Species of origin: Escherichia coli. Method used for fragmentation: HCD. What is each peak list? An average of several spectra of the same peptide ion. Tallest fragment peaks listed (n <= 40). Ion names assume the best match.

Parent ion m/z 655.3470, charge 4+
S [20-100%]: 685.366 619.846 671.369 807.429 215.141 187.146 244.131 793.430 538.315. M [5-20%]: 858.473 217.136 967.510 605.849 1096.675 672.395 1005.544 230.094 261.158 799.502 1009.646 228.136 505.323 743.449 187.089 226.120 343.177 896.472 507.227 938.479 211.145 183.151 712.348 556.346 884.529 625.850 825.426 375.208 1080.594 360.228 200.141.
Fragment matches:
685.37 b12^2
619.85 b11^2
807.43 b14^2
244.13 y2-NH3
538.32 b10^2
858.47 y8
1005.54 y9
261.16 y2
743.45 y7
226.12 int PQ
507.23 int PFFD
938.48 b16^2
360.23 y3
Peptide call: GRNRPPQGLVYMPFFDAAQLVNK
Probability correct: 90%
Modified residues: none
Formula: C119H184N34O31S
Explained intensity: 47%
Bonds covered: 8 of 22